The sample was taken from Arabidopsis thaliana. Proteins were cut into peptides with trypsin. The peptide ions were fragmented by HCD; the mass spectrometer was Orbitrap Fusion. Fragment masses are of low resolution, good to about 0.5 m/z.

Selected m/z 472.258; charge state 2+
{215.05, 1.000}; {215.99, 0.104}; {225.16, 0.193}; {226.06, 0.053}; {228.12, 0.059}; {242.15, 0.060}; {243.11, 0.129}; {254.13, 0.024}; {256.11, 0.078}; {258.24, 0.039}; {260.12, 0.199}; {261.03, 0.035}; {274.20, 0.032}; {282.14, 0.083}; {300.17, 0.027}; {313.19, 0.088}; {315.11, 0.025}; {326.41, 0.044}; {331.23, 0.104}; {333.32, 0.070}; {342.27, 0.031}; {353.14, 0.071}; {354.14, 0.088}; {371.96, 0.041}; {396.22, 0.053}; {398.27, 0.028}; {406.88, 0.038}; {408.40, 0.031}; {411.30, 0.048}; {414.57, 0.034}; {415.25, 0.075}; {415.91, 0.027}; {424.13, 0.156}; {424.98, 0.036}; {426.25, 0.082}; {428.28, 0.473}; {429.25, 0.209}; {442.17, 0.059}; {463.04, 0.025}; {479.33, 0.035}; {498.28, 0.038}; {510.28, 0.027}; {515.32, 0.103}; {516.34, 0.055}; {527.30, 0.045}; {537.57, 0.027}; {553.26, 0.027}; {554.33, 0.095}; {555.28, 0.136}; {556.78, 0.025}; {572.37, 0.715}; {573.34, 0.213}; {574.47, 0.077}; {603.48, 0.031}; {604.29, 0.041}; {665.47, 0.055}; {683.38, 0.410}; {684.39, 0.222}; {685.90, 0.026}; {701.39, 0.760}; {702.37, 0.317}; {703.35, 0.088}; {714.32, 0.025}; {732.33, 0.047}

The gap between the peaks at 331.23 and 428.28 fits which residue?
The residue mass of proline (P) is 97.05, which matches the gap of 97.05.

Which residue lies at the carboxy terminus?
It is lysine (K).

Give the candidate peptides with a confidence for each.
EIEGSPALK (99%)

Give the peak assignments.
260.12,y2
331.23,y3
428.28,y4
515.32,y5
572.37,y6
701.39,y7
243.11,b2
242.15,y2-H2O
313.19,y3-H2O
554.33,y6-H2O
555.28,y6-NH3
225.16,b2-H2O
354.14,b3-H2O
215.05,a2
573.34,y6 13C
702.37,y7 13C